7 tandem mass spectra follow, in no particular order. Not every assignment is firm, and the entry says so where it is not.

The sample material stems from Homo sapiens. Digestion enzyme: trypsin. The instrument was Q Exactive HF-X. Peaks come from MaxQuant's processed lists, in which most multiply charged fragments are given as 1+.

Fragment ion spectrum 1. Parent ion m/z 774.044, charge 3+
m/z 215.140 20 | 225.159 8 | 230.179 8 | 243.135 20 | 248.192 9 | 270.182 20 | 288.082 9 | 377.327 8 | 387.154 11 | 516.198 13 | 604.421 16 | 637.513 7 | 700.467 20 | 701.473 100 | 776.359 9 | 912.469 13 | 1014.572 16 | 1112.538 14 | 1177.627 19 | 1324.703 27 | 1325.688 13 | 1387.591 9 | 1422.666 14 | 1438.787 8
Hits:
  GVLEGDDVLFYDES[Phospho]PPPR[Label:13C(6)]PK[Label:2H(4)] (highly likely)
Monoisotopic mass: 2319.1069 Da | Neutral mass: 2319.110 Da | Order not fixed by the main ion series: G1-L3, E4-L9, F10-Y11, D12-S14, P16-R18, P19-K20
Annotation:
m/z 215.140 20 int. LE-CO | 225.159 8 unknown | 230.179 8 y2-H2O | 243.135 20 int. LE | 248.192 9 y2 | 270.182 20 b3 | 288.082 9 int. GDD | 377.327 8 unknown | 387.154 11 int. GDDV | 516.198 13 unknown | 604.421 16 y5 | 637.513 7 unknown | 700.467 20 unknown | 701.473 100 y6 | 776.359 9 unknown | 912.469 13 y16-H3PO4 2+ | 1014.572 16 y9-H3PO4 | 1112.538 14 y9 | 1177.627 19 y10-H3PO4 | 1324.703 27 y11-H3PO4 | 1325.688 13 unknown | 1387.591 9 unknown | 1422.666 14 y11 | 1438.787 8 unknown

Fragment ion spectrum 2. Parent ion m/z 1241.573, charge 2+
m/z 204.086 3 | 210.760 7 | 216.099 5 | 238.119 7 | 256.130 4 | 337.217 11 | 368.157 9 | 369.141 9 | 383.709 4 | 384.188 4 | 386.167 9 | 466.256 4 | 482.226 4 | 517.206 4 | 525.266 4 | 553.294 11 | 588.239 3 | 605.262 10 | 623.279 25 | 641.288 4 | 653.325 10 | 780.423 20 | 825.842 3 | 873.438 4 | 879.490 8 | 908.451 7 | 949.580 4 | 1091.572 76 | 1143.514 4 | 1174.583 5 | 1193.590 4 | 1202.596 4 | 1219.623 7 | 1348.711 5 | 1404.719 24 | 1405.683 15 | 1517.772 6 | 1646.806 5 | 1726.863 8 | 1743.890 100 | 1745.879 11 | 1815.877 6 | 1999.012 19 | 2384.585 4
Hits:
  QSST[Phospho]PSAPELGQQPDVNISEWK[Label:2H(4)] (about even)
  QSS[Phospho]TPSAPELGQQPDVNISEWK[Label:2H(4)] (about even)
Positional isomers that this scan does not fully resolve.
Neutral mass: 2481.131 Da
Annotation, taking the likeliest candidate:
m/z 204.086 3 unknown | 210.760 7 unknown | 216.099 5 b2 | 238.119 7 int. PSA-H2O | 256.130 4 int. PSA | 337.217 11 y2 | 368.157 9 unknown | 369.141 9 unknown | 383.709 4 unknown | 384.188 4 unknown | 386.167 9 b4-H3PO4 | 466.256 4 y3 | 482.226 4 int. PSAPE | 517.206 4 unknown | 525.266 4 int. PELGQ | 553.294 11 y4 | 588.239 3 unknown | 605.262 10 unknown | 623.279 25 unknown | 641.288 4 b7-H3PO4 | 653.325 10 int. PELGQQ | 780.423 20 y6 | 825.842 3 unknown | 873.438 4 unknown | 879.490 8 y7 | 908.451 7 unknown | 949.580 4 unknown | 1091.572 76 y9 | 1143.514 4 unknown | 1174.583 5 unknown | 1193.590 4 unknown | 1202.596 4 y10-NH3 | 1219.623 7 y10 | 1348.711 5 unknown | 1404.719 24 y12 | 1405.683 15 unknown | 1517.772 6 y13 | 1646.806 5 y14 | 1726.863 8 y15-NH3 | 1743.890 100 y15 | 1745.879 11 unknown | 1815.877 6 unknown | 1999.012 19 y18 | 2384.585 4 unknown

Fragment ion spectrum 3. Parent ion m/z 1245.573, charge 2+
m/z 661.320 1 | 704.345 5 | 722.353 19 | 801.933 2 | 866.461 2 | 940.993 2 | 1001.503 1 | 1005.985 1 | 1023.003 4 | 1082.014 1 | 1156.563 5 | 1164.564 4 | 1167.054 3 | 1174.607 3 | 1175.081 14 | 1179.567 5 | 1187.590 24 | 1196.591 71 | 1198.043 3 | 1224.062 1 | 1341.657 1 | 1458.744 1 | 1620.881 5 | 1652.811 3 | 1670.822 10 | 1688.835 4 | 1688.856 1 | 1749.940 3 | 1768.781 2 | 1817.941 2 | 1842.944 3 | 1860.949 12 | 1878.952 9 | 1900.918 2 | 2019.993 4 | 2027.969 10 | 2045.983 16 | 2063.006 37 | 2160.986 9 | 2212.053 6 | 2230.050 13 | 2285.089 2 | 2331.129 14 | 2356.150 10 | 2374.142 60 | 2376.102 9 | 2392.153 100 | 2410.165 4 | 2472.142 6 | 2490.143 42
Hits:
  TLDS[Phospho]DEER[Label:13C(6)]PR[Label:13C(6)]PAPPDWSHMR[Label:13C(6)] (highly likely)
Monoisotopic mass: 2489.1293 Da | Neutral mass: 2489.131 Da | Order not fixed by the main ion series: T1-D3, S4-D5, P9-D15, W16-R20
Annotation:
m/z 661.320 1 unknown | 704.345 5 y5-H2O | 722.353 19 y5 | 801.933 2 y13-H2O 2+ | 866.461 2 y14-H2O 2+ | 940.993 2 unknown | 1001.503 1 unknown | 1005.985 1 unknown | 1023.003 4 unknown | 1082.014 1 unknown | 1156.563 5 unknown | 1164.564 4 unknown | 1167.054 3 unknown | 1174.607 3 unknown | 1175.081 14 unknown | 1179.567 5 unknown | 1187.590 24 unknown | 1196.591 71 parent-H3PO4 2+ | 1198.043 3 unknown | 1224.062 1 unknown | 1341.657 1 unknown | 1458.744 1 y12 | 1620.881 5 y13 | 1652.811 3 unknown | 1670.822 10 b15-H3PO4 | 1688.835 4 unknown | 1688.856 1 unknown | 1749.940 3 y14 | 1768.781 2 b15 | 1817.941 2 unknown | 1842.944 3 unknown | 1860.949 12 y15-H2O | 1878.952 9 y15 | 1900.918 2 unknown | 2019.993 4 unknown | 2027.969 10 unknown | 2045.983 16 unknown | 2063.006 37 y17-H3PO4 | 2160.986 9 y17 | 2212.053 6 b19-H3PO4 | 2230.050 13 unknown | 2285.089 2 unknown | 2331.129 14 unknown | 2356.150 10 unknown | 2374.142 60 unknown | 2376.102 9 unknown | 2392.153 100 unknown | 2410.165 4 unknown | 2472.142 6 unknown | 2490.143 42 parent

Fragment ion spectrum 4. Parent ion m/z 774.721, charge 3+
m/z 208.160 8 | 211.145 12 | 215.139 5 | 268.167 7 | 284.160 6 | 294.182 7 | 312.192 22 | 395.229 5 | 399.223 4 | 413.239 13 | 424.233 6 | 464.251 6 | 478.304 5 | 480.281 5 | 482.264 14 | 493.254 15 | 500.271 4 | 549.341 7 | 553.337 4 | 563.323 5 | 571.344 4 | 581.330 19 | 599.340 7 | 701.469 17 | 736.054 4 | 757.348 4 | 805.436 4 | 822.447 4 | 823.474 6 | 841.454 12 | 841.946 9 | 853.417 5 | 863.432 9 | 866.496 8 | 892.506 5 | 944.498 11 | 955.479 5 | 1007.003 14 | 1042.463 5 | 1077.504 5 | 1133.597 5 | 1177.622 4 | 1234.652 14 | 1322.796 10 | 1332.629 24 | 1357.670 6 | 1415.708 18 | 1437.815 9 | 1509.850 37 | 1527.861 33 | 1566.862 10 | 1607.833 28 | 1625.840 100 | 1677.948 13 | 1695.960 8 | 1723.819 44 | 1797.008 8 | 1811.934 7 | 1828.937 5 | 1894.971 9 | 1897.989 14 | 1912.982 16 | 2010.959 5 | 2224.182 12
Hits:
  TPITSVPLGPLASS[Phospho]PTK[Label:2H(4)]S[Phospho]SEGK[Label:2H(4)] (more likely than not)
  TPITSVPLGPLAS[Phospho]SPTK[Label:2H(4)]S[Phospho]SEGK[Label:2H(4)] (less likely)
  TPITSVPLGPLASS[Phospho]PTK[Label:2H(4)]SS[Phospho]EGK[Label:2H(4)] (less likely)
Positional isomers that this scan does not fully resolve.
Neutral mass: 2321.141 Da
Annotation, taking the likeliest candidate:
m/z 208.160 8 y2 | 211.145 12 int. PI | 215.139 5 int. IT | 268.167 7 int. PLG | 284.160 6 int. SVP | 294.182 7 b3-H2O | 312.192 22 b3 | 395.229 5 b4-H2O | 399.223 4 int. PITS | 413.239 13 b4 | 424.233 6 y4 | 464.251 6 unknown | 478.304 5 int. PLGPL | 480.281 5 unknown | 482.264 14 b5-H2O | 493.254 15 y5-H3PO4 | 500.271 4 b5 | 549.341 7 int. PLGPLA | 553.337 4 unknown | 563.323 5 unknown | 571.344 4 a6 | 581.330 19 b6-H2O | 599.340 7 b6 | 701.469 17 unknown | 736.054 4 unknown | 757.348 4 y14 2+ | 805.436 4 unknown | 822.447 4 unknown | 823.474 6 y8-H3PO4 | 841.454 12 unknown | 841.946 9 unknown | 853.417 5 y16-H2O 2+ | 863.432 9 unknown | 866.496 8 b9 | 892.506 5 unknown | 944.498 11 b19-H3PO4 2+ | 955.479 5 unknown | 1007.003 14 unknown | 1042.463 5 unknown | 1077.504 5 y10-H3PO4 | 1133.597 5 unknown | 1177.622 4 unknown | 1234.652 14 unknown | 1322.796 10 unknown | 1332.629 24 unknown | 1357.670 6 unknown | 1415.708 18 y14-H3PO4 | 1437.815 9 unknown | 1509.850 37 unknown | 1527.861 33 unknown | 1566.862 10 unknown | 1607.833 28 unknown | 1625.840 100 y16-H3PO4 | 1677.948 13 unknown | 1695.960 8 unknown | 1723.819 44 y16 | 1797.008 8 unknown | 1811.934 7 y18-H3PO4 | 1828.937 5 unknown | 1894.971 9 unknown | 1897.989 14 unknown | 1912.982 16 y19-H3PO4 | 2010.959 5 y19 | 2224.182 12 unknown

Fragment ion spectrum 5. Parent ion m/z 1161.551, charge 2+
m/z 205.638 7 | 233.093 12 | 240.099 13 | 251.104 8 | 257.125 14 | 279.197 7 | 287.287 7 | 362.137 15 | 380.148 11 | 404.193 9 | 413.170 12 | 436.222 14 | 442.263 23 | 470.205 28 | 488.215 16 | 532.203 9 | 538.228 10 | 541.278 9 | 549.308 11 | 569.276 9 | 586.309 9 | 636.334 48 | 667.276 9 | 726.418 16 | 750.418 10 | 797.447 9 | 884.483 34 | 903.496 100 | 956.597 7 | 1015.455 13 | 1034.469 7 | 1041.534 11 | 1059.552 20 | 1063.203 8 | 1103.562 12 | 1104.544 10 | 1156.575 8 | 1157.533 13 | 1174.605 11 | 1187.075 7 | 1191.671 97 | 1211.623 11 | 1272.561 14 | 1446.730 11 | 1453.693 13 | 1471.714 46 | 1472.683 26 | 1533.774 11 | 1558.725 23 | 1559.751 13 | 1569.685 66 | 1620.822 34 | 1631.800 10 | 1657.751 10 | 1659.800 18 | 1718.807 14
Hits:
  QQFTVSSGES[Phospho]PPLSAGNIYQK[Label:2H(4)] (more likely than not)
  QQFTVSS[Phospho]GESPPLSAGNIYQK[Label:2H(4)] (less likely)
Positional isomers that this scan does not fully resolve.
Neutral mass: 2321.087 Da
Annotation, taking the likeliest candidate:
m/z 205.638 7 unknown | 233.093 12 unknown | 240.099 13 b2-NH3 | 251.104 8 unknown | 257.125 14 b2 | 279.197 7 y2 | 287.287 7 unknown | 362.137 15 unknown | 380.148 11 unknown | 404.193 9 b3 | 413.170 12 unknown | 436.222 14 unknown | 442.263 23 y3 | 470.205 28 unknown | 488.215 16 b4-NH3 | 532.203 9 unknown | 538.228 10 unknown | 541.278 9 unknown | 549.308 11 unknown | 569.276 9 unknown | 586.309 9 b5-H2O | 636.334 48 unknown | 667.276 9 unknown | 726.418 16 y6 | 750.418 10 unknown | 797.447 9 y7 | 884.483 34 y8 | 903.496 100 unknown | 956.597 7 unknown | 1015.455 13 unknown | 1034.469 7 unknown | 1041.534 11 unknown | 1059.552 20 unknown | 1063.203 8 unknown | 1103.562 12 unknown | 1104.544 10 unknown | 1156.575 8 unknown | 1157.533 13 unknown | 1174.605 11 unknown | 1187.075 7 unknown | 1191.671 97 y11 | 1211.623 11 unknown | 1272.561 14 unknown | 1446.730 11 unknown | 1453.693 13 unknown | 1471.714 46 unknown | 1472.683 26 unknown | 1533.774 11 y15-H3PO4 | 1558.725 23 unknown | 1559.751 13 unknown | 1569.685 66 unknown | 1620.822 34 y16-H3PO4 | 1631.800 10 unknown | 1657.751 10 unknown | 1659.800 18 unknown | 1718.807 14 y16

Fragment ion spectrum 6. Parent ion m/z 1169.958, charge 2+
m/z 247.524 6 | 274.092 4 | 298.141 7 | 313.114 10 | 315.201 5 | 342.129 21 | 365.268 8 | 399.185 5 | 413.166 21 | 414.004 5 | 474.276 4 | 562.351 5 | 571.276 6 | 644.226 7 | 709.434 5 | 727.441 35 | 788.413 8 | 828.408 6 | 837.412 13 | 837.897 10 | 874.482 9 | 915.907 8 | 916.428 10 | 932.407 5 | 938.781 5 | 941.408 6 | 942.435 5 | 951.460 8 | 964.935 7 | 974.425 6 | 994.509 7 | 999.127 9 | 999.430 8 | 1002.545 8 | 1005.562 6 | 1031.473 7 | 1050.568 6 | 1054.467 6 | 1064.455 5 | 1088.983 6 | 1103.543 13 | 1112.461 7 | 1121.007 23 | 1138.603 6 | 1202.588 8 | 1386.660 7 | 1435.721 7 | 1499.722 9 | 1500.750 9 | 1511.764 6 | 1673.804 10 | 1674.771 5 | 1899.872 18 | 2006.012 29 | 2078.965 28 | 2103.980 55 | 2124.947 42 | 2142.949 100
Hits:
  NES[Phospho]SDEIS[Phospho]DAEQM[Oxidation]PQHTLK[Label:2H(4)] (more likely than not)
  NESS[Phospho]DEIS[Phospho]DAEQM[Oxidation]PQHTLK[Label:2H(4)] (less likely)
Positional isomers that this scan does not fully resolve.
Neutral mass: 2337.901 Da
Annotation, taking the likeliest candidate:
m/z 247.524 6 unknown | 274.092 4 unknown | 298.141 7 unknown | 313.114 10 b3-H3PO4 | 315.201 5 unknown | 342.129 21 unknown | 365.268 8 y3 | 399.185 5 unknown | 413.166 21 unknown | 414.004 5 unknown | 474.276 4 unknown | 562.351 5 unknown | 571.276 6 unknown | 644.226 7 b6-H3PO4 | 709.434 5 y6-H2O | 727.441 35 y6 | 788.413 8 unknown | 828.408 6 unknown | 837.412 13 unknown | 837.897 10 unknown | 874.482 9 y7 | 915.907 8 unknown | 916.428 10 unknown | 932.407 5 unknown | 938.781 5 unknown | 941.408 6 unknown | 942.435 5 unknown | 951.460 8 unknown | 964.935 7 y16 2+ | 974.425 6 unknown | 994.509 7 unknown | 999.127 9 unknown | 999.430 8 y17-H3PO4 2+ | 1002.545 8 y8 | 1005.562 6 unknown | 1031.473 7 unknown | 1050.568 6 unknown | 1054.467 6 unknown | 1064.455 5 unknown | 1088.983 6 unknown | 1103.543 13 unknown | 1112.461 7 unknown | 1121.007 23 unknown | 1138.603 6 unknown | 1202.588 8 unknown | 1386.660 7 y12-H3PO4 | 1435.721 7 unknown | 1499.722 9 y13-H3PO4 | 1500.750 9 unknown | 1511.764 6 unknown | 1673.804 10 unknown | 1674.771 5 unknown | 1899.872 18 unknown | 2006.012 29 unknown | 2078.965 28 unknown | 2103.980 55 unknown | 2124.947 42 unknown | 2142.949 100 unknown

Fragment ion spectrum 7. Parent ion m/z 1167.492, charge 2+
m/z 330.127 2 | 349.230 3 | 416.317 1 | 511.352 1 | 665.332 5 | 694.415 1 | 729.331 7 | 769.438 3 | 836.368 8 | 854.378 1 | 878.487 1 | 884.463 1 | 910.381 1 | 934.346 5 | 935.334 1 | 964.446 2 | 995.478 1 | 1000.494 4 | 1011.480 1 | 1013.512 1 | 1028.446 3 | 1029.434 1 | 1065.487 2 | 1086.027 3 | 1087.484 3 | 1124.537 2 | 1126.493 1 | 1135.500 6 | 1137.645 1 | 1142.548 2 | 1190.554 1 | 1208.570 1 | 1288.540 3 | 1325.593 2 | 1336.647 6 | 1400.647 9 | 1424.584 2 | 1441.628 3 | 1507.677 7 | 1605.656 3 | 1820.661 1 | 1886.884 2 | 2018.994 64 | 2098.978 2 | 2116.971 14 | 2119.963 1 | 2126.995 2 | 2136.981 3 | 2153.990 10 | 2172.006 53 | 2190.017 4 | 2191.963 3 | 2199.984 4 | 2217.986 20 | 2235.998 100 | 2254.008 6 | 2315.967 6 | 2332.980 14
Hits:
  R[Label:13C(6)]S[Phospho]SEC[Carbamidomethyl]LDGTLTPSDGQSM[Oxidation]ER[Label:13C(6)] (about even)
  R[Label:13C(6)]SS[Phospho]EC[Carbamidomethyl]LDGTLTPSDGQSM[Oxidation]ER[Label:13C(6)] (less likely)
Positional isomers that this scan does not fully resolve.
Neutral mass: 2332.969 Da
Annotation, taking the likeliest candidate:
m/z 330.127 2 b2 | 349.230 3 unknown | 416.317 1 unknown | 511.352 1 unknown | 665.332 5 y6-CH4SO | 694.415 1 unknown | 729.331 7 y6 | 769.438 3 unknown | 836.368 8 b7-H3PO4 | 854.378 1 unknown | 878.487 1 unknown | 884.463 1 unknown | 910.381 1 unknown | 934.346 5 b7 | 935.334 1 unknown | 964.446 2 y9-CH4SO | 995.478 1 unknown | 1000.494 4 unknown | 1011.480 1 unknown | 1013.512 1 unknown | 1028.446 3 y9 | 1029.434 1 unknown | 1065.487 2 y10-CH4SO | 1086.027 3 unknown | 1087.484 3 unknown | 1124.537 2 unknown | 1126.493 1 unknown | 1135.500 6 parent-CH4SO 2+ | 1137.645 1 unknown | 1142.548 2 unknown | 1190.554 1 unknown | 1208.570 1 b11-H3PO4 | 1288.540 3 b11-H2O | 1325.593 2 unknown | 1336.647 6 y13-CH4SO | 1400.647 9 y13 | 1424.584 2 unknown | 1441.628 3 unknown | 1507.677 7 b14-H3PO4 | 1605.656 3 b14 | 1820.661 1 unknown | 1886.884 2 unknown | 2018.994 64 unknown | 2098.978 2 unknown | 2116.971 14 unknown | 2119.963 1 unknown | 2126.995 2 unknown | 2136.981 3 unknown | 2153.990 10 unknown | 2172.006 53 unknown | 2190.017 4 unknown | 2191.963 3 unknown | 2199.984 4 unknown | 2217.986 20 unknown | 2235.998 100 unknown | 2254.008 6 unknown | 2315.967 6 unknown | 2332.980 14 unknown